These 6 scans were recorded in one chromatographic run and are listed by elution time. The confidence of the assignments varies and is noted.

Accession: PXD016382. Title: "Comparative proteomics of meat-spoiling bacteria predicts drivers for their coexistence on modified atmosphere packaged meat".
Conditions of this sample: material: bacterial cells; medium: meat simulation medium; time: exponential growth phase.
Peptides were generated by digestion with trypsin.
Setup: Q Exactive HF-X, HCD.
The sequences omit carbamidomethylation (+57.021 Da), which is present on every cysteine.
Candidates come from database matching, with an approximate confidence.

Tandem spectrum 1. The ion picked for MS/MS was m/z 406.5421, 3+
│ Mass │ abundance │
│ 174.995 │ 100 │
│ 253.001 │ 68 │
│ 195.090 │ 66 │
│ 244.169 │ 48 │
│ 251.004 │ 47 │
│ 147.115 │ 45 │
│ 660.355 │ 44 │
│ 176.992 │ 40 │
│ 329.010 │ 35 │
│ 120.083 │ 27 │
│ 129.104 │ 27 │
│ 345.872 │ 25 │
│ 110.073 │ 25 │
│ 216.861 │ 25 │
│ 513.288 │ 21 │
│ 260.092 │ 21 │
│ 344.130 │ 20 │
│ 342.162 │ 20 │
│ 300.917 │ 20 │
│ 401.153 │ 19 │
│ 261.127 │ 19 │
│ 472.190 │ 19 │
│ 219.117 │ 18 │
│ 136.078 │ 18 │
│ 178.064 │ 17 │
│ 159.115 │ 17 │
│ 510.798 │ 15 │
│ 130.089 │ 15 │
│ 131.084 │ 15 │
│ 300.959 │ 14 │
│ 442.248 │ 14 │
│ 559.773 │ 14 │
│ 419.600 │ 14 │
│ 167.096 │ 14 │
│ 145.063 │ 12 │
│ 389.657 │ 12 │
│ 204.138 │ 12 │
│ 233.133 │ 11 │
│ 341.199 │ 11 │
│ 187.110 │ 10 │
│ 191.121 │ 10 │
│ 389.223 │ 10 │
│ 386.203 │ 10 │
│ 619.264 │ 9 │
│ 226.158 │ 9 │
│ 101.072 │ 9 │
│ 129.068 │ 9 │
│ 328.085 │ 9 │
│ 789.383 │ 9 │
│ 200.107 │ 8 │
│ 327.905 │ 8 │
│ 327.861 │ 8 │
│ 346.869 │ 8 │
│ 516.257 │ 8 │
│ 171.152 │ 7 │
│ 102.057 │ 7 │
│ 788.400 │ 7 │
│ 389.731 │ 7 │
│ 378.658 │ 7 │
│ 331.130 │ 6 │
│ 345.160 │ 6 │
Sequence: VSGN(deam)AQFATHGK
Estimated confidence: 90%
Alternatives: VSGNAQ(deam)FATHGK 10%
Formula: C52H80N16O18
Neutral mass: 1216.604 Da
Order not shown by the fragments: G3-Q6
Annotated peaks for the first candidate: {"147.12": "y1", "204.14": "y2", "341.20": "y3", "442.25": "y4", "513.29": "y5", "660.36": "y6", "516.26": "y10++", "559.77": "y11++", "187.11": "b2", "129.10": "y1-H2O", "130.09": "y1-NH3", "386.20": "y7-NH3++", "159.12": "a2", "260.09": "int(SGN(deam))", "331.13": "int(SGN(deam)A)", "101.07": "immonium Q", "110.07": "immonium H", "120.08": "immonium F"}

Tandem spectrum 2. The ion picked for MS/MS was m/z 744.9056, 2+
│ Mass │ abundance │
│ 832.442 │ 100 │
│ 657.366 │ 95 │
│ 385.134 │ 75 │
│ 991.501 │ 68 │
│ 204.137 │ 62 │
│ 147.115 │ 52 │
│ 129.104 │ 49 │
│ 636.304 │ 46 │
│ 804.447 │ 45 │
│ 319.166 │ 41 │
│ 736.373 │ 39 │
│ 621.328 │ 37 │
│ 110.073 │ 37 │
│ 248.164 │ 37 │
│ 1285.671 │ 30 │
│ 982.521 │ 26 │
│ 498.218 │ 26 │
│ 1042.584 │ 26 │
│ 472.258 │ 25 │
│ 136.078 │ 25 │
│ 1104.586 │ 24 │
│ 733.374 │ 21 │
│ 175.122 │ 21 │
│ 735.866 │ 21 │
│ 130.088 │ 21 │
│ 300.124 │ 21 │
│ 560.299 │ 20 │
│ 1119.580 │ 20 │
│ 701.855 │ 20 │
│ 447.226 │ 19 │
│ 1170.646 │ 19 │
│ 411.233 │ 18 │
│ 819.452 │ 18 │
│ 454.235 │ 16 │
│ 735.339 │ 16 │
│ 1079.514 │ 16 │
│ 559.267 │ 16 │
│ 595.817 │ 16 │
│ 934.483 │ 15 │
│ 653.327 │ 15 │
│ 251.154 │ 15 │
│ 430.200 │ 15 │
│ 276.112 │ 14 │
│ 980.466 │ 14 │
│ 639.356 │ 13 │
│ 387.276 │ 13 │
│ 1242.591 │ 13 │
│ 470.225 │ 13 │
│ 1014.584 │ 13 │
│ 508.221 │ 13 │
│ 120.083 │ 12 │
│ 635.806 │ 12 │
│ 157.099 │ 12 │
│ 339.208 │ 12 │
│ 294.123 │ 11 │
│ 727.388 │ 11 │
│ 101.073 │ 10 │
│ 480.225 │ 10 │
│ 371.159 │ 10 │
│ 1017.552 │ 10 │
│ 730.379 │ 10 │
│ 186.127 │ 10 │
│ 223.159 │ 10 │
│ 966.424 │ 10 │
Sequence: TRVDFNVPLQDGK
Estimated confidence: 99%
Formula: C65H105N19O21
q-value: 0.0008
Neutral mass: 1487.797 Da
Order not shown by the fragments: T1-D4, F5-N6, P8-L9
Annotated peaks: {"147.12": "y1", "204.14": "y2", "319.17": "y3", "447.23": "y4", "657.37": "y6", "1017.55": "y9", "472.26": "b4", "733.37": "b6", "832.44": "b7", "1042.58": "b9", "1170.65": "b10", "1285.67": "b11", "129.10": "y1-H2O", "130.09": "y1-NH3", "186.13": "y2-H2O", "430.20": "y4-NH3", "639.36": "y6-H2O", "804.45": "a7", "1014.58": "a9", "339.21": "int(PLQ)", "454.24": "int(PLQD)", "101.07": "immonium Q", "120.08": "immonium F"}

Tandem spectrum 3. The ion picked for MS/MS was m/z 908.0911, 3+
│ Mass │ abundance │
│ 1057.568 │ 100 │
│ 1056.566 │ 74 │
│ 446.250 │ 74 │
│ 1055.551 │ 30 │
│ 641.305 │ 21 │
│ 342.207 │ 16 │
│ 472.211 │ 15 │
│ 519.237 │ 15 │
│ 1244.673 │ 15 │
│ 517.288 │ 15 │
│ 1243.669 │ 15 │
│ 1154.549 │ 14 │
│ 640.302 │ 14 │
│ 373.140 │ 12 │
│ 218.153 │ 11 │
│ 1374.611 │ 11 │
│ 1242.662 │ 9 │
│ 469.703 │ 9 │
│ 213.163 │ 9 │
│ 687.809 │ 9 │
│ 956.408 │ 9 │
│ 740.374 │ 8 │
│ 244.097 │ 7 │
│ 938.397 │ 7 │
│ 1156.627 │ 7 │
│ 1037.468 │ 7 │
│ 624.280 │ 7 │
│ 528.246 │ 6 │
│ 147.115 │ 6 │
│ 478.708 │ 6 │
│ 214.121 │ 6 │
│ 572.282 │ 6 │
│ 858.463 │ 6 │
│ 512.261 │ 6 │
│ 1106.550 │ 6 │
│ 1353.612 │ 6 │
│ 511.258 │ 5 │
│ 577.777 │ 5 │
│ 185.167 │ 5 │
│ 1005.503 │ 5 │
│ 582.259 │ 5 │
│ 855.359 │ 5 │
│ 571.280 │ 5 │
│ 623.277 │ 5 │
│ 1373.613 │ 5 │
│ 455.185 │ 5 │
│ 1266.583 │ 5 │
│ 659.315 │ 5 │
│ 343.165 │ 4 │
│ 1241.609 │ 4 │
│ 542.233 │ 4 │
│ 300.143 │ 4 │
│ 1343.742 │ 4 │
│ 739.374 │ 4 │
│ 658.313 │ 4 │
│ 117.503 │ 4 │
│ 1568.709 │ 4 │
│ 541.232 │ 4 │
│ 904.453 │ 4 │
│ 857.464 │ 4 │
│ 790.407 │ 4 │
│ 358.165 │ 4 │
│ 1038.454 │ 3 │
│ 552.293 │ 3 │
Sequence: HSELDGSETVVSGASCTTNCLAPMAK
Estimated confidence: 99%
Formula: C109H180N32O43S3
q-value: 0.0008
Neutral mass: 2721.251 Da
Order not shown by the fragments: H1-D5, G6-E8, S12-A14, C20-L21, P23-M24
Annotated peaks: {"147.12": "y1", "218.15": "y2", "446.25": "y4", "517.29": "y5", "790.41": "y7", "904.45": "y8", "1005.50": "y9", "1106.55": "y10", "1266.58": "y11", "1353.61": "y12", "1568.71": "y15", "582.26": "b5", "855.36": "b8", "956.41": "b9", "478.71": "b9++", "528.25": "b10++", "1154.55": "b11", "577.78": "b11++", "938.40": "b9-H2O", "469.70": "b9-H2O++", "1037.47": "b10-H2O", "519.24": "b10-H2O++", "300.14": "int(APM)", "358.17": "int(ELD)"}

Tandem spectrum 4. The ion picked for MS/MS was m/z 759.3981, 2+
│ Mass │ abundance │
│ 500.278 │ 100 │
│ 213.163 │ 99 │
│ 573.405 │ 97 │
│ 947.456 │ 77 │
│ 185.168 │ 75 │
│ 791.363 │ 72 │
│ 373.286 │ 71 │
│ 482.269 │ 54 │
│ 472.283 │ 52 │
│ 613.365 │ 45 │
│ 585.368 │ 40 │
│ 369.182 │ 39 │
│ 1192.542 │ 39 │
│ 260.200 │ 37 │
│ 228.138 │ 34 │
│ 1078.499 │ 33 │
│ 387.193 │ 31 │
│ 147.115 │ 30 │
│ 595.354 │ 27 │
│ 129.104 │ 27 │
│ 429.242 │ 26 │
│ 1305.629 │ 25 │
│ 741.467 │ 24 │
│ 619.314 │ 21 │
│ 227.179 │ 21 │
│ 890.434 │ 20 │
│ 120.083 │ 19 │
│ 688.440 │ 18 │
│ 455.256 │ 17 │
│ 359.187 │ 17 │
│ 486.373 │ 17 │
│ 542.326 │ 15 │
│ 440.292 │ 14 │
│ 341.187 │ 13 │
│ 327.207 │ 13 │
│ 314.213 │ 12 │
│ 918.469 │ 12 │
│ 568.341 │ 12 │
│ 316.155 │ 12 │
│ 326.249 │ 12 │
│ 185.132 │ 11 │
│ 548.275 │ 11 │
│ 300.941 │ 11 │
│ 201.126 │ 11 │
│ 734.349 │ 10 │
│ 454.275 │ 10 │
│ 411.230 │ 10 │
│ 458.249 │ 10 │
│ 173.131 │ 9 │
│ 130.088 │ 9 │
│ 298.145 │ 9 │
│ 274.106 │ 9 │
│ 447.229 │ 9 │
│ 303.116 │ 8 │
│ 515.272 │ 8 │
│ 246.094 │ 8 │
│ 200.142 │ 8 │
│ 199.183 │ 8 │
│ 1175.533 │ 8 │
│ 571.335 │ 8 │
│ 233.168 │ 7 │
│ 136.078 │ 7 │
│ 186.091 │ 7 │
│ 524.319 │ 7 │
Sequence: IVINMGVGDATS(fo)NAK
Estimated confidence: 85%
Formula: C63H108N18O23S
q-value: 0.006
Neutral mass: 1516.782 Da
Order not shown by the fragments: I1-V2, S12-A14
Annotated peaks: {"147.12": "y1", "447.23": "y4", "548.28": "y5", "619.31": "y6", "734.35": "y7", "791.36": "y8", "890.43": "y9", "947.46": "y10", "1078.50": "y11", "1192.54": "y12", "1305.63": "y13", "213.16": "b2", "326.25": "b3", "440.29": "b4", "571.34": "b5", "129.10": "y1-H2O", "130.09": "y1-NH3", "200.14": "y2-H2O", "201.13": "y2-NH3", "185.17": "a2", "303.12": "int(NMG)", "327.21": "int(VIN)", "458.25": "int(VINM)"}

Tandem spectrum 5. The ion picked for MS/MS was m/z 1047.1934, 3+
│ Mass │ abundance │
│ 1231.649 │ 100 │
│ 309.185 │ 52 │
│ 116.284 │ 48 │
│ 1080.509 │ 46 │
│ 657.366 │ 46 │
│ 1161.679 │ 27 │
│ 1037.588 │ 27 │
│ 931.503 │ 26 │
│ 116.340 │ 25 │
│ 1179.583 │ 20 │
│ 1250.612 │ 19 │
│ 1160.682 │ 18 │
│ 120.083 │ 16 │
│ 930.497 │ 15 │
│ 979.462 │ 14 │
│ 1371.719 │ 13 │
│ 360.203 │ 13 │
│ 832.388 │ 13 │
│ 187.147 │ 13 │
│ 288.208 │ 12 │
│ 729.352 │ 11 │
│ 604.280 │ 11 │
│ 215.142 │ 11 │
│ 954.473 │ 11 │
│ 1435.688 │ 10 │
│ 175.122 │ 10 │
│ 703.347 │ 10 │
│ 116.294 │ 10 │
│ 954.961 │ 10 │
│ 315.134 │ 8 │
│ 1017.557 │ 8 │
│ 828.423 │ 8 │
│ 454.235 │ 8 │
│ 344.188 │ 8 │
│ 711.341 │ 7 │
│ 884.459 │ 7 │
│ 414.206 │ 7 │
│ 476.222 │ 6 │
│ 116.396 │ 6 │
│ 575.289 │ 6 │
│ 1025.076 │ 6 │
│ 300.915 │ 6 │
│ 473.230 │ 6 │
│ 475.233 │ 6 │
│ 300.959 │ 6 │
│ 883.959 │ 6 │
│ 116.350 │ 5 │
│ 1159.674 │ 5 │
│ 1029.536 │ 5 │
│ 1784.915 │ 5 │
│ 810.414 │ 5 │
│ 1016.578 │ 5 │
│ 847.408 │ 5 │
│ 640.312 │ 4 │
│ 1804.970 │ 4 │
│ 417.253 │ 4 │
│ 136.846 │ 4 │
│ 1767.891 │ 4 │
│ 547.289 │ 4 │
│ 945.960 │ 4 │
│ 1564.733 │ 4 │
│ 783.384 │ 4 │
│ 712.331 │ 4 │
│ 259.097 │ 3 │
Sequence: HFSAIQSEGFKTLEEGQAVTFEVEDGQR
Estimated confidence: 90%
Formula: C137H207N37O48
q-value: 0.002
Neutral mass: 3138.558 Da
Order not shown by the fragments: H1-K11, T12-L13, G16-Q17, G26-Q27
Annotated peaks: {"175.12": "y1", "360.20": "y3", "475.23": "y4", "604.28": "y5", "703.35": "y6", "832.39": "y7", "979.46": "y8", "1080.51": "y9", "1179.58": "y10", "1250.61": "y11", "1435.69": "y13", "1564.73": "y14", "847.41": "y15++", "954.47": "y17++", "945.96": "y17-NH3++", "315.13": "int(EGQ)", "344.19": "int(TLE)", "473.23": "int(TLEE)", "120.08": "immonium F"}

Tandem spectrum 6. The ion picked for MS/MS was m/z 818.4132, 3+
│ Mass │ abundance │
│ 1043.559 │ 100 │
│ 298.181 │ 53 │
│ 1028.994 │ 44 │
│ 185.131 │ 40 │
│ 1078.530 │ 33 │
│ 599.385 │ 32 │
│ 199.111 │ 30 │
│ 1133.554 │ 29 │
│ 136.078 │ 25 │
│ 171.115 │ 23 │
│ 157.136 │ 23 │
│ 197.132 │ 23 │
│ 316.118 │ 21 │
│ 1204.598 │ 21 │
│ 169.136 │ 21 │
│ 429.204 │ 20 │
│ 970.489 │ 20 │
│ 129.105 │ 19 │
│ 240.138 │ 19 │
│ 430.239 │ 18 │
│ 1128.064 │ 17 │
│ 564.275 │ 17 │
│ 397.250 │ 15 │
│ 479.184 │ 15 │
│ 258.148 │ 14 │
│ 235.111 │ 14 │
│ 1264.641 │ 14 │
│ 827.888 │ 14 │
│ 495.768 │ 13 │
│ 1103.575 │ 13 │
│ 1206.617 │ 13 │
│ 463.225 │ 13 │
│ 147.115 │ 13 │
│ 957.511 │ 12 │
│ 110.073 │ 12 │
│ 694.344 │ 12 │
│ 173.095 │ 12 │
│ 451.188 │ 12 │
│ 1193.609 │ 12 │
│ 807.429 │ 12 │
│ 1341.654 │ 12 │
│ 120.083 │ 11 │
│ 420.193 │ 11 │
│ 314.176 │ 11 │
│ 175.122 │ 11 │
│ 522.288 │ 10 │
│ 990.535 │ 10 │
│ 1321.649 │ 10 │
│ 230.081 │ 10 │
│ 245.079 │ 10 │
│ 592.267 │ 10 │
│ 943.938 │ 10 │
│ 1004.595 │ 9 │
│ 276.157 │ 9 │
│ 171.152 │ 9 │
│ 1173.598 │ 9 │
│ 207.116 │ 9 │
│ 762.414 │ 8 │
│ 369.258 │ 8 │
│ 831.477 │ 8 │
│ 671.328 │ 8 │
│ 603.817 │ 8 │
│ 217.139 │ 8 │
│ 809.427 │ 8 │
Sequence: TPVVGIDVW(ox)EHAYYLNYQNR
Estimated confidence: 35%
Neutral mass: 2452.218 Da
Annotated peaks: {"175.12": "y1", "694.34": "y5", "807.43": "y6", "970.49": "y7", "1133.55": "y8", "1204.60": "y9", "1341.65": "y10", "671.33": "y10++", "943.94": "y14++", "1028.99": "y16++", "1078.53": "y17++", "1128.06": "y18++", "199.11": "b2", "298.18": "b3", "397.25": "b4", "827.89": "y12-H2O++", "171.12": "a2", "369.26": "a4", "110.07": "immonium H", "136.08": "immonium Y"}